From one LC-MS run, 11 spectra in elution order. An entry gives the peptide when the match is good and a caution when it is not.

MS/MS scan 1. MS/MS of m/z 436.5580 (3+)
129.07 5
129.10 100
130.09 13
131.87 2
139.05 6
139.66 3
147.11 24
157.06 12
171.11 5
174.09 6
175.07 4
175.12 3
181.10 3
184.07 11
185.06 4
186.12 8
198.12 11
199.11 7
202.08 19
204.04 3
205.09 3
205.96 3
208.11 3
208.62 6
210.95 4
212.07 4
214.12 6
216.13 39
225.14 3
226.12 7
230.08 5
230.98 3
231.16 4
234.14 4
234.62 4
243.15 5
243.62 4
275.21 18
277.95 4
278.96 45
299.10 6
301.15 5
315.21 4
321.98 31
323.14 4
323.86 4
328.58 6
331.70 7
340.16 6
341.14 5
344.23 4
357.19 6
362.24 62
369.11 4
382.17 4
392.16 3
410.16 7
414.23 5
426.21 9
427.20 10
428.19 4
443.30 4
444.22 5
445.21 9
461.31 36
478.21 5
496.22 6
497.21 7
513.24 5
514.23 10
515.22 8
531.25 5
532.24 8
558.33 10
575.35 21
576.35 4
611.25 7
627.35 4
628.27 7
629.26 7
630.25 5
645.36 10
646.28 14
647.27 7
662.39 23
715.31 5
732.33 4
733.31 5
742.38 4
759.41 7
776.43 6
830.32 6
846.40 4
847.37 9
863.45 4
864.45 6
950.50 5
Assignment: KNN(+0.98)SSNSNVSKK
Match confidence: 65%
Close rivals: KNNSSN(+0.98)SNVSKK [20%]
The peaks do not settle the modification site.
Source protein: Bromodomain-containing protein 4 (BRD4, O60885)
Annotated peaks (first sequence): {"129.10": "y(1)-H2O", "130.09": "y(1)-NH3", "147.11": "y(1)", "157.06": "internal SS-H2O", "174.09": "internal SN-CO", "175.07": "internal SS", "184.07": "internal SN-H2O", "186.12": "internal NV-CO", "198.12": "internal SK-H2O", "202.08": "internal SN", "214.12": "internal NV", "216.13": "internal SK", "225.14": "b(2)-H2O", "226.12": "b(2)-NH3", "230.08": "internal NN(+0.98)", "231.16": "y(4)²⁺", "243.15": "b(2)", "275.21": "y(2)", "301.15": "internal SNV", "331.70": "y(6)²⁺", "340.16": "b(3)-H2O", "341.14": "b(3)-NH3", "344.23": "y(3)-H2O", "362.24": "y(3)", "427.20": "b(4)-H2O", "443.30": "y(4)-H2O", "445.21": "b(4)", "461.31": "y(4)", "514.23": "b(5)-H2O", "515.22": "b(5)-NH3", "532.24": "b(5)", "558.33": "y(5)-NH3", "575.35": "y(5)", "628.27": "b(6)-H2O", "629.26": "b(6)-NH3", "645.36": "y(6)-NH3", "646.28": "b(6)", "662.39": "y(6)", "715.31": "b(7)-H2O", "733.31": "b(7)", "759.41": "y(7)-NH3", "776.43": "y(7)", "830.32": "b(8)-NH3", "847.37": "b(8)", "863.45": "y(8)", "950.50": "y(9)"}

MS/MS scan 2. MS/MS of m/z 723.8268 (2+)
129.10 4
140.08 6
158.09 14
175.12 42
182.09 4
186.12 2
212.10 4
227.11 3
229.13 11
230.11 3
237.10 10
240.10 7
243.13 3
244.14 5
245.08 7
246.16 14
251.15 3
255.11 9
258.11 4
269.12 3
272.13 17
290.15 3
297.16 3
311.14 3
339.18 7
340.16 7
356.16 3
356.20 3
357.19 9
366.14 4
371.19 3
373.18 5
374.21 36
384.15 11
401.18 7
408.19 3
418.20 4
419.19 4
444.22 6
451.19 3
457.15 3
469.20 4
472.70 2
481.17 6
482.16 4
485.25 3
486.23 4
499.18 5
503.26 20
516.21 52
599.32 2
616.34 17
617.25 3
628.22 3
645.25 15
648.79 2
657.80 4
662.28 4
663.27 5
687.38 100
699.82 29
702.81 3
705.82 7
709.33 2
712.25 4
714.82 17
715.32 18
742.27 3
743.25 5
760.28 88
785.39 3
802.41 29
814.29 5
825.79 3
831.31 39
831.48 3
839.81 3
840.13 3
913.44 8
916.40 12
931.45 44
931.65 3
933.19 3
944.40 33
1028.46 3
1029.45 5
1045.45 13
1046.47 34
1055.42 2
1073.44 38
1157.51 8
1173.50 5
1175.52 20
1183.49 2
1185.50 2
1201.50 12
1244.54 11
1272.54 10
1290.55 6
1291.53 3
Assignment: (+27.99)-SREDEDALEQAR
Match confidence: 80%
Close rivals: S(+27.99)REDEDALEQAR [10%]
The peaks do not settle the modification site.
Source protein: Bromodomain-containing protein 4 (BRD4, O60885)
Annotated peaks (first sequence): {"158.09": "y(1)-NH3", "175.12": "y(1)", "229.13": "y(2)-NH3", "230.11": "internal EQ-CO", "240.10": "internal EQ-H2O", "243.13": "internal LE", "244.14": "a(2)", "245.08": "internal ED", "246.16": "y(2)", "255.11": "b(2)-NH3", "258.11": "internal EQ", "272.13": "b(2)", "356.20": "y(3)-H2O", "357.19": "y(3)-NH3", "371.19": "internal LEQ", "373.18": "a(3)", "374.21": "y(3)", "384.15": "b(3)-NH3", "401.18": "b(3)", "472.70": "b(8)²⁺", "485.25": "y(4)-H2O", "486.23": "y(4)-NH3", "499.18": "b(4)-NH3", "503.26": "y(4)", "516.21": "b(4)", "599.32": "y(5)-NH3", "616.34": "y(5)", "628.22": "b(5)-NH3", "645.25": "b(5)", "657.80": "y(11)-NH3²⁺", "687.38": "y(6)", "714.82": "precursor-H2O²⁺", "715.32": "precursor-H2O²⁺+i", "742.27": "b(6)-H2O", "743.25": "b(6)-NH3", "760.28": "b(6)", "802.41": "y(7)", "814.29": "b(7)-NH3", "831.31": "b(7)", "913.44": "y(8)-H2O", "916.40": "a(8)", "931.45": "y(8)", "944.40": "b(8)", "1028.46": "y(9)-H2O", "1029.45": "y(9)-NH3", "1045.45": "a(9)", "1046.47": "y(9)", "1055.42": "b(9)-H2O", "1073.44": "b(9)", "1157.51": "y(10)-H2O", "1173.50": "a(10)", "1175.52": "y(10)", "1183.49": "b(10)-H2O", "1201.50": "b(10)", "1244.54": "a(11)", "1272.54": "b(11)"}

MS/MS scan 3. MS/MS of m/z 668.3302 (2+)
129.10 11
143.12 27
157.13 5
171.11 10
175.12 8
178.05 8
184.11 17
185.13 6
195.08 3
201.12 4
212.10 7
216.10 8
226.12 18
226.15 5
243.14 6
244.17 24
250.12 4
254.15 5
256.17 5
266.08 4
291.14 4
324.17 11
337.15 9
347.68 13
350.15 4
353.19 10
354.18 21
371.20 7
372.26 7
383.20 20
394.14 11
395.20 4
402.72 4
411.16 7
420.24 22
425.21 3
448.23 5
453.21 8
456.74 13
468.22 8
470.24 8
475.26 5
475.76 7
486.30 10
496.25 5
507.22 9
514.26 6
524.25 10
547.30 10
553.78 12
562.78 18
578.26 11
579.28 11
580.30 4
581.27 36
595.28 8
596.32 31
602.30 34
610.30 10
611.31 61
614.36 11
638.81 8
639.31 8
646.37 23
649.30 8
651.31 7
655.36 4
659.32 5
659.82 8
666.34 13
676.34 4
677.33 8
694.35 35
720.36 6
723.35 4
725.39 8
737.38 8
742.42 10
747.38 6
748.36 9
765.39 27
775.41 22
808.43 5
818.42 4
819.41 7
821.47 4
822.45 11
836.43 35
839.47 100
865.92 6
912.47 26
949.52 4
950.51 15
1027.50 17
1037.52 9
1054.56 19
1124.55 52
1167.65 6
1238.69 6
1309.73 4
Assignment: NPPDHEVVAMAR
Match confidence: 99%
Close rivals: none
Modified residues: none
Chemical formula: C56H90N18O18S
Bonds covered: 9 of 11
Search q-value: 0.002
Annotated peaks: {"175.12": "y(1)", "184.11": "a(2)", "195.08": "b(2)-NH3", "212.10": "b(2)", "291.14": "b(3)-H2O", "350.15": "internal PDH", "448.23": "y(4)", "456.74": "y(8)²⁺", "514.26": "y(9)²⁺", "547.30": "y(5)", "553.78": "y(10)-H2O²⁺", "562.78": "y(10)²⁺", "578.26": "internal PDHEV", "581.27": "b(11)²⁺", "602.30": "y(11)-H2O²⁺", "611.31": "y(11)²⁺", "646.37": "y(6)", "659.32": "precursor-H2O²⁺", "659.82": "precursor-NH3²⁺", "677.33": "internal PDHEVV", "775.41": "y(7)", "912.47": "y(8)", "1027.50": "y(9)", "1124.55": "y(10)"}

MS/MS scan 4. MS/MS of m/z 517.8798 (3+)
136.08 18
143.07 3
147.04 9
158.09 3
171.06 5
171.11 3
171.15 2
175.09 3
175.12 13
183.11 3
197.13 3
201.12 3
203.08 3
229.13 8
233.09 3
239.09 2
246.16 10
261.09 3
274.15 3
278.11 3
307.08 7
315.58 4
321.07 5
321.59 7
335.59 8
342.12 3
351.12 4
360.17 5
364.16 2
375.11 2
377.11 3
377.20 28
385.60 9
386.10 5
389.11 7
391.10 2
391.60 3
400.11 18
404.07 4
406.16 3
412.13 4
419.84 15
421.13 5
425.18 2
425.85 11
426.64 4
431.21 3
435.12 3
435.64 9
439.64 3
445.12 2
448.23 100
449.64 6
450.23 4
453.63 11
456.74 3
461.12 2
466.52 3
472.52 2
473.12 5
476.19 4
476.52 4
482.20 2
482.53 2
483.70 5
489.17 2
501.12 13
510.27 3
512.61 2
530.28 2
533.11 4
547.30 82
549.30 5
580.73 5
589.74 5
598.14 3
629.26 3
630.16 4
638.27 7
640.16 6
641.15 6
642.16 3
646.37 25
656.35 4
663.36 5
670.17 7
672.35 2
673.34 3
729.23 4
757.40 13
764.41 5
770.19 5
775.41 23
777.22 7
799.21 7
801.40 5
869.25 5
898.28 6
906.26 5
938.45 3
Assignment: YNPPDHEVVAMAR plus an iron(III) ion in place of three protons (+52.911 Da), site not determined
Match confidence: 90%
Close rivals: none
Annotated peaks: {"136.08": "imm Y", "158.09": "y(1)-NH3", "171.11": "internal VA", "175.09": "internal AM-CO", "175.12": "y(1)", "203.08": "internal AM", "229.13": "y(2)-NH3", "246.16": "y(2)", "261.09": "b(2)-NH3", "274.15": "y(5)²⁺", "278.11": "b(2)", "360.17": "y(3)-NH3", "377.20": "y(3)", "389.11": "b(6)²⁺", "431.21": "y(4)-NH3", "445.12": "b(7)-NH3²⁺", "448.23": "y(4)", "453.63": "b(7)²⁺", "456.74": "y(8)²⁺", "530.28": "y(5)-NH3", "547.30": "y(5)", "640.16": "b(5)", "646.37": "y(6)", "757.40": "y(7)-H2O", "775.41": "y(7)", "777.22": "b(6)", "906.26": "b(7)"}

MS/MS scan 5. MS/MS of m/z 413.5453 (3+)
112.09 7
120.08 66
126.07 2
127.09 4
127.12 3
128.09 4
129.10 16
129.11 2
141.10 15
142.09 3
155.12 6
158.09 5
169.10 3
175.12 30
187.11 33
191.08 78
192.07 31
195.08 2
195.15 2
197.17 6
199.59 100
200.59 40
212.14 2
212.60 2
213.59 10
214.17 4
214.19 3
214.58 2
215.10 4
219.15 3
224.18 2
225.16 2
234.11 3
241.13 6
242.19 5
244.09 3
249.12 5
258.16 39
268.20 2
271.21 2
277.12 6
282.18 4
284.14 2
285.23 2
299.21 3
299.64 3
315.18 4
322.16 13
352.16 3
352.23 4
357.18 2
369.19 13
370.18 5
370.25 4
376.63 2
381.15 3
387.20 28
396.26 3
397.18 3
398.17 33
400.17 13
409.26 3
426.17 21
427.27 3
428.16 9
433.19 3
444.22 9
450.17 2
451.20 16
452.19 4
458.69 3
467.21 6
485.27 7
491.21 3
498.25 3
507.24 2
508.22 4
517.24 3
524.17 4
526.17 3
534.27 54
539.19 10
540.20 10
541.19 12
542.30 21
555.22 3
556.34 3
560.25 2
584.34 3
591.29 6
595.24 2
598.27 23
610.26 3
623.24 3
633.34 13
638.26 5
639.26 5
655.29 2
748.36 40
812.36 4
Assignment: KLQD(+57.02)VFEM(+15.99)R
Match confidence: 25%
Close rivals: K(+57.02)LQDVFEM(+15.99)R [15%]
The peaks do not settle the modification site.
Annotated peaks (first sequence): {"112.09": "imm R-NH3", "120.08": "imm F", "129.11": "imm R", "158.09": "y(1)-NH3", "175.12": "y(1)", "214.19": "a(2)", "224.18": "b(2)-H2O", "225.16": "b(2)-NH3", "242.19": "b(2)", "258.16": "y(2)-CH4SO", "299.64": "y(4)²⁺", "322.16": "y(2)", "352.23": "b(3)-H2O", "370.25": "b(3)", "387.20": "y(3)-CH4SO", "433.19": "y(3)-H2O", "451.20": "y(3)", "534.27": "y(4)-CH4SO", "542.30": "b(4)", "598.27": "y(4)", "633.34": "y(5)-CH4SO"}

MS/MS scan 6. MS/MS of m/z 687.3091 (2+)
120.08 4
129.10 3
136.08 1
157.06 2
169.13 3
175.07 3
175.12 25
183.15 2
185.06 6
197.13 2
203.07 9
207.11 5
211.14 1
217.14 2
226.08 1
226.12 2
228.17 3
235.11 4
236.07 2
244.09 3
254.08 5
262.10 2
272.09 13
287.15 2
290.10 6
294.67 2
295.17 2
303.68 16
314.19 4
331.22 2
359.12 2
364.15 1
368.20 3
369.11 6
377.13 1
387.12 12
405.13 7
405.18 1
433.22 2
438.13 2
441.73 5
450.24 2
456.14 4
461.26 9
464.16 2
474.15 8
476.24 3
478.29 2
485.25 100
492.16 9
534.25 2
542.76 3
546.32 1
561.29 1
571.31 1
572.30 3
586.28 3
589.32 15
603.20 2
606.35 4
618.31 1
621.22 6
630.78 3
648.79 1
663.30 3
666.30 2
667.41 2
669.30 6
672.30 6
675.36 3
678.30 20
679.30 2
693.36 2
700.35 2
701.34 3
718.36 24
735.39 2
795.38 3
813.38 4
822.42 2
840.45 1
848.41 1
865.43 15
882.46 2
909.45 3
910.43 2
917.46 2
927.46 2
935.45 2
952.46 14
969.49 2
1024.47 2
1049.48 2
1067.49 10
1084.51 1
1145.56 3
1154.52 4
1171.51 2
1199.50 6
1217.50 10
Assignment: (+27.99)-SSSDSFEQFRR
Match confidence: 85%
Close rivals: none
Modified residues: formylation on the N-terminus
Chemical formula: C57H84N18O22
Bonds covered: 9 of 10
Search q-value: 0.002
Source protein: Bromodomain-containing protein 4 (BRD4, O60885)
Annotated peaks: {"120.08": "imm F", "175.07": "a(2)", "175.12": "y(1)", "185.06": "b(2)-H2O", "203.07": "b(2)", "207.11": "internal SF-CO", "235.11": "internal SF", "262.10": "a(3)", "272.09": "b(3)-H2O", "290.10": "b(3)", "314.19": "y(2)-NH3", "331.22": "y(2)", "364.15": "internal SFE", "368.20": "y(5)²⁺", "377.13": "a(4)", "387.12": "b(4)-H2O", "405.13": "b(4)", "405.18": "internal FEQ", "433.22": "y(6)-NH3²⁺", "441.73": "y(6)²⁺", "461.26": "y(3)-NH3", "464.16": "a(5)", "474.15": "b(5)-H2O", "476.24": "y(7)-H2O²⁺", "478.29": "y(3)", "485.25": "y(7)²⁺", "492.16": "b(5)", "534.25": "y(8)-NH3²⁺", "542.76": "y(8)²⁺", "586.28": "y(9)²⁺", "589.32": "y(4)-NH3", "606.35": "y(4)", "621.22": "b(6)-H2O", "678.30": "precursor-H2O²⁺", "718.36": "y(5)-NH3", "735.39": "y(5)", "865.43": "y(6)-NH3", "882.46": "y(6)", "952.46": "y(7)-NH3", "969.49": "y(7)", "1067.49": "y(8)-NH3", "1154.52": "y(9)-NH3", "1171.51": "a(10)", "1199.50": "b(10)"}

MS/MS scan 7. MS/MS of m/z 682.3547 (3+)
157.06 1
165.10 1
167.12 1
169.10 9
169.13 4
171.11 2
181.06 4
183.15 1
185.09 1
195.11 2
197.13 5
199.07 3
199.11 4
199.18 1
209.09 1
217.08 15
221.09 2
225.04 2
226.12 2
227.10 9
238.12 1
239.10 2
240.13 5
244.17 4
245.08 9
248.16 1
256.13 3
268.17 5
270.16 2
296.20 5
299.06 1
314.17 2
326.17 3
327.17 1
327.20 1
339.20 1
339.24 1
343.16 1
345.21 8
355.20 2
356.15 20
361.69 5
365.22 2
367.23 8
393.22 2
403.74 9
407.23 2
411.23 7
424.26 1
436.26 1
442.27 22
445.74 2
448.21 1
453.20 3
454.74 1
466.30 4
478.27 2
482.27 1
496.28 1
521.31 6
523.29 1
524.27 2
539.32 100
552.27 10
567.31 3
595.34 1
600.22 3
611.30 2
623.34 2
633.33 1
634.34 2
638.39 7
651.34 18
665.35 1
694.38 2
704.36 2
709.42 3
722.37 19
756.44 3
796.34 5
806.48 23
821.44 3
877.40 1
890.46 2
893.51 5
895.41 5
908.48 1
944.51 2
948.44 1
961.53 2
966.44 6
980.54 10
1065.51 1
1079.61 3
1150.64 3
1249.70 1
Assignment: DEPEEPVVAVSSPAVPPPTK
Match confidence: 99%
Close rivals: none
Modified residues: none
Chemical formula: C91H145N21O32
Bonds covered: 14 of 19
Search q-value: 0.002
Source protein: Bromodomain-containing protein 4 (BRD4, O60885)
Annotated peaks: {"167.12": "internal PP-CO", "169.10": "internal PA", "169.13": "internal PV-CO", "171.11": "internal VA", "185.09": "internal SP", "195.11": "internal PP", "197.13": "internal PV", "199.11": "internal PT", "209.09": "internal EP-H2O", "217.08": "a(2)", "227.10": "internal EP", "238.12": "internal SPA-H2O", "245.08": "b(2)", "248.16": "y(2)", "256.13": "internal SPA", "268.17": "internal PAV", "270.16": "y(5)²⁺", "296.20": "internal PVV", "326.17": "internal EPV", "327.20": "y(3)-H2O", "343.16": "internal SSPA", "345.21": "y(3)", "355.20": "internal SPAV", "356.15": "internal EPE", "365.22": "internal PAVP", "367.23": "internal PVVA", "393.22": "internal PPPT", "403.74": "y(8)²⁺", "424.26": "y(4)-H2O", "442.27": "y(4)", "453.20": "internal PEEP", "466.30": "internal PVVAV", "482.27": "y(10)-NH3²⁺", "521.31": "y(5)-H2O", "539.32": "y(5)", "552.27": "internal PEEPV", "567.31": "y(12)-NH3²⁺", "600.22": "b(5)", "638.39": "y(6)", "651.34": "internal PEEPVV", "709.42": "y(7)", "796.34": "b(7)", "806.48": "y(8)", "877.40": "b(8)-H2O", "893.51": "y(9)", "895.41": "b(8)", "948.44": "b(9)-H2O", "966.44": "b(9)", "980.54": "y(10)", "1065.51": "b(10)", "1079.61": "y(11)", "1150.64": "y(12)"}

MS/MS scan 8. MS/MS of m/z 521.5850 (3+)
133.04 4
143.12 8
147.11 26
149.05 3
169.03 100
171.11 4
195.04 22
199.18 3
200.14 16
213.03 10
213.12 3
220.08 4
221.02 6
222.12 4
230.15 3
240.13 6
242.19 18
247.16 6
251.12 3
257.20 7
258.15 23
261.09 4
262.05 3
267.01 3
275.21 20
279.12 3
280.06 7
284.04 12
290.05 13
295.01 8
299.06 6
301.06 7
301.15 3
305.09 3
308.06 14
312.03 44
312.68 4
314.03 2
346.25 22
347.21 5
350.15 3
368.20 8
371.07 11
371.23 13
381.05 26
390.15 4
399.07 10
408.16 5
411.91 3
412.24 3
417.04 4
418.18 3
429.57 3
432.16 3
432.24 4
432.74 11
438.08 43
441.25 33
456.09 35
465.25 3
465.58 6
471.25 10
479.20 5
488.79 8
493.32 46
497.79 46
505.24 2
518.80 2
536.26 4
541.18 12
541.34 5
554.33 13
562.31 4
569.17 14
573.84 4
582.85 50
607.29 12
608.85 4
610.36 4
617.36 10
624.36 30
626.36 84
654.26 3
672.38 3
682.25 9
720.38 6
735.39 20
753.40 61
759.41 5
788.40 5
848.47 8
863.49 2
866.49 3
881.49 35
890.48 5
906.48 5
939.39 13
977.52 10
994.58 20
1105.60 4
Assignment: C(+47.98)C(+57.02)SGILKEMFAKK
Match confidence: 90%
Close rivals: none
Modified residues: trioxidation on C1 and carbamidomethylation on C2
Chemical formula: C65H111N17O21S3
Bonds covered: 12 of 12
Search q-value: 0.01
Source protein: Bromodomain-containing protein 4 (BRD4, O60885)
Annotated peaks: {"133.04": "imm C(cam)", "143.12": "internal GI-CO", "147.11": "y(1)", "171.11": "internal GI", "200.14": "internal AK", "230.15": "internal KE-CO", "240.13": "internal KE-H2O", "242.19": "internal LK", "247.16": "y(4)²⁺", "251.12": "internal MF-CO", "257.20": "y(2)-H2O", "258.15": "internal KE", "261.09": "internal EM", "275.21": "y(2)", "279.12": "internal MF", "284.04": "a(2)", "305.09": "internal C(+57.02)SG", "312.03": "b(2)", "312.68": "y(5)²⁺", "346.25": "y(3)", "347.21": "internal FAK", "350.15": "internal MFA", "368.20": "y(6)-H2O²⁺", "371.07": "a(3)", "371.23": "internal LKE", "381.05": "b(3)-H2O", "390.15": "internal EMF-H2O", "399.07": "b(3)", "408.16": "internal EMF", "418.18": "internal C(+57.02)SGI", "432.24": "y(7)-H2O²⁺", "432.74": "y(7)-NH3²⁺", "438.08": "b(4)-H2O", "441.25": "y(7)²⁺", "456.09": "b(4)", "471.25": "y(12)³⁺", "479.20": "internal EMFA", "488.79": "y(8)-H2O²⁺", "493.32": "y(4)", "497.79": "y(8)²⁺", "536.26": "internal KEMF", "541.18": "a(5)", "554.33": "y(9)²⁺", "569.17": "b(5)", "573.84": "y(10)-H2O²⁺", "582.85": "y(10)²⁺", "617.36": "y(11)-H2O²⁺", "624.36": "y(5)", "626.36": "y(11)²⁺", "654.26": "a(6)", "682.25": "b(6)", "735.39": "y(6)-H2O", "753.40": "y(6)", "863.49": "y(7)-H2O", "881.49": "y(7)", "939.39": "b(8)", "994.58": "y(8)"}

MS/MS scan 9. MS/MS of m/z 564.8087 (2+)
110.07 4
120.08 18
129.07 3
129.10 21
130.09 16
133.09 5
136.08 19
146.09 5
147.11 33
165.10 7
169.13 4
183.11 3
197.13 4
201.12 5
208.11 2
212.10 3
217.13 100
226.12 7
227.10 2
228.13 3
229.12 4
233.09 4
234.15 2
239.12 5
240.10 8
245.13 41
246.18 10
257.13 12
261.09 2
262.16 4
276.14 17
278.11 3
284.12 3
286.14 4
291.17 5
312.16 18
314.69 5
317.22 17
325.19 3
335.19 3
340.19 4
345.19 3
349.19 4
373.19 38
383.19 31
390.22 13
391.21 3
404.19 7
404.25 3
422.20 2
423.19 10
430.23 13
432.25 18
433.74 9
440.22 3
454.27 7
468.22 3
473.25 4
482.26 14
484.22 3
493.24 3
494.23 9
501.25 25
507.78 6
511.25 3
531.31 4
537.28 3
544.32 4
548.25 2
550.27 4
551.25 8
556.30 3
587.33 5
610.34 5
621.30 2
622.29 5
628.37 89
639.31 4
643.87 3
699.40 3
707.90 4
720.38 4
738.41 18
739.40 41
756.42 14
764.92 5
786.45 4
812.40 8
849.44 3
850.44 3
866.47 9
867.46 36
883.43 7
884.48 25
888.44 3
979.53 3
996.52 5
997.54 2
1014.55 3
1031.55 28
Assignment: PFQQPVDAVK
Match confidence: 99%
Close rivals: none
Modified residues: none
Chemical formula: C52H81N13O15
Bonds covered: 9 of 9
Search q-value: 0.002
Source protein: Bromodomain-containing protein 4 (BRD4, O60885)
Annotated peaks: {"120.08": "imm F", "129.10": "y(1)-H2O", "130.09": "y(1)-NH3", "147.11": "y(1)", "169.13": "internal PV-CO", "197.13": "internal PV", "217.13": "a(2)", "226.12": "internal QP", "245.13": "b(2)", "246.18": "y(2)", "257.13": "internal QQ", "276.14": "internal FQ", "286.14": "internal VDA", "312.16": "internal PVD", "314.69": "y(6)²⁺", "317.22": "y(3)", "325.19": "internal QPV", "345.19": "a(3)", "373.19": "b(3)", "383.19": "internal PVDA", "404.19": "internal FQQ", "432.25": "y(4)", "433.74": "y(8)-H2O²⁺", "440.22": "internal QPVD", "482.26": "internal PVDAV", "484.22": "b(4)-NH3", "501.25": "b(4)", "531.31": "y(5)", "556.30": "precursor-NH3²⁺", "628.37": "y(6)", "738.41": "y(7)-H2O", "739.40": "y(7)-NH3", "756.42": "y(7)", "812.40": "b(7)", "866.47": "y(8)-H2O", "867.46": "y(8)-NH3", "883.43": "b(8)", "884.48": "y(8)", "1031.55": "y(9)"}

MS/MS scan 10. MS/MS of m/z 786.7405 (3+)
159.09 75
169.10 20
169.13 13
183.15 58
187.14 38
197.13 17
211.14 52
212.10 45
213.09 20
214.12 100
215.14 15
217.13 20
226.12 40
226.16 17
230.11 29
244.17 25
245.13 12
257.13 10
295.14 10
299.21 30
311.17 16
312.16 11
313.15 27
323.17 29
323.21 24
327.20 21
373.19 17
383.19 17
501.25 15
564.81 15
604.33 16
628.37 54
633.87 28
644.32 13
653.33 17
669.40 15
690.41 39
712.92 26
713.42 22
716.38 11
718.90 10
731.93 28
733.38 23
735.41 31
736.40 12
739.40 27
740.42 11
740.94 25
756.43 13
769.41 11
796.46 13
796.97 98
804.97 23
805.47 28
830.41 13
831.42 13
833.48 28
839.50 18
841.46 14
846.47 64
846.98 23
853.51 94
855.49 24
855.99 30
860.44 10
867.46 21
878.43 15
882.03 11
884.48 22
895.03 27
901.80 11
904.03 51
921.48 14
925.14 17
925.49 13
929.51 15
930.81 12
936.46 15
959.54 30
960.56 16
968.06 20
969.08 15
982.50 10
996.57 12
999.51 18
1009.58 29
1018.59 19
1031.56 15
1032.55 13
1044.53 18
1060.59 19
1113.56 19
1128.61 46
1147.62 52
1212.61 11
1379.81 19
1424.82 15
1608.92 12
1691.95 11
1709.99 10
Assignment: TLW(+31.99)KHQFAWPFQQPVDAVK
Match confidence: 30%
Close rivals: none
Annotated peaks: {"159.09": "imm W", "187.14": "a(2)", "197.13": "b(2)-H2O", "215.14": "b(2)", "299.21": "y(3)-H2O", "564.81": "y(10)²⁺", "628.37": "y(6)", "739.40": "y(7)-NH3", "756.43": "y(7)", "867.46": "y(8)-NH3", "884.48": "y(8)", "1031.56": "y(9)", "1044.53": "b(8)", "1128.61": "y(10)"}

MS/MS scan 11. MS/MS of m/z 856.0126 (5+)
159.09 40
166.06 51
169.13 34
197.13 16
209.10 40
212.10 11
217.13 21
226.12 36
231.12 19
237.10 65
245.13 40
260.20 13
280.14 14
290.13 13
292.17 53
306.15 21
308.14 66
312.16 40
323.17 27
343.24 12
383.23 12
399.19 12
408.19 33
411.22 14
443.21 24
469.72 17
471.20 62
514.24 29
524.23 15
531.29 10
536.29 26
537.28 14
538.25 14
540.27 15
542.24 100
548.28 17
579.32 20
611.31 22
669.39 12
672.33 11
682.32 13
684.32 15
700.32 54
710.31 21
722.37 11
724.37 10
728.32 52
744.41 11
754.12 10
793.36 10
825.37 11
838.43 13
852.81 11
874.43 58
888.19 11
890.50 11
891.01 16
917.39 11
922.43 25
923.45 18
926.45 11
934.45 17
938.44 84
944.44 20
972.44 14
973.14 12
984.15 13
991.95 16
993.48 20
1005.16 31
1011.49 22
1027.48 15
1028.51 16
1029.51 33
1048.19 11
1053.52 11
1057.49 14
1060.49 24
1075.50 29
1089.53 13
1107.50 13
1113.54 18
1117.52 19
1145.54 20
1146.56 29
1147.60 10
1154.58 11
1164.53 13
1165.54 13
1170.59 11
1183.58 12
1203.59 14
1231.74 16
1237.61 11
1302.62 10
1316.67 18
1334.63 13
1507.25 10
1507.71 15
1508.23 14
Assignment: (+27.99)-HAAYAWPFYKPVDVEALGLHDYC(+57.02)DIIKHPM(+15.99)DMSTIK
Match confidence: 80%
Close rivals: (+27.99)-HAAYAWPFYKPVDVEALGLHDYC(+57.02)DIIKHPMDM(+15.99)STIK [10%]
The peaks do not settle the modification site.
Source protein: Bromodomain-containing protein 4 (BRD4, O60885)
Annotated peaks (first sequence): {"159.09": "imm W", "166.06": "b(1)", "169.13": "internal PV-CO", "197.13": "internal PV", "209.10": "a(2)", "217.13": "internal PF-CO", "237.10": "b(2)", "245.13": "internal PF", "260.20": "y(2)", "280.14": "a(3)", "290.13": "b(3)-H2O", "292.17": "internal YK", "306.15": "internal AAY", "308.14": "b(3)", "312.16": "internal PVD", "343.24": "y(3)-H2O", "408.19": "internal PFY", "411.22": "internal PVDV", "443.21": "a(4)", "469.72": "y(8)²⁺", "471.20": "b(4)", "514.24": "a(5)", "524.23": "b(5)-H2O", "536.29": "internal PFYK", "538.25": "y(9)²⁺", "540.27": "internal PVDVE", "542.24": "b(5)", "579.32": "y(5)", "611.31": "internal PVDVEA", "700.32": "a(6)", "710.31": "b(6)-H2O", "728.32": "b(6)", "825.37": "b(7)", "874.43": "y(8)-CH4SO", "934.45": "y(15)²⁺", "938.44": "y(8)", "972.44": "b(8)", "991.95": "y(16)²⁺", "1005.16": "y(26)³⁺", "1011.49": "y(9)-CH4SO", "1057.49": "y(9)-H2O", "1060.49": "y(17)²⁺", "1075.50": "y(9)", "1113.54": "b(28)³⁺", "1145.54": "y(19)²⁺", "1183.58": "y(30)³⁺", "1203.59": "y(10)", "1237.61": "y(21)²⁺", "1316.67": "y(11)"}

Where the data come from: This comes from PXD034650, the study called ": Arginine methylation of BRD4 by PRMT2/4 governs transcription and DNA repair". The sample is from Homo sapiens. Conditions of this sample: strain: HEK293T; material: Myc-BRD4 immunoprecipitate gel band; genotype: overexpression of Myc-BRD4. The sample was digested using trypsin. Precursors were fragmented using HCD; instrument: Orbitrap Fusion Lumos.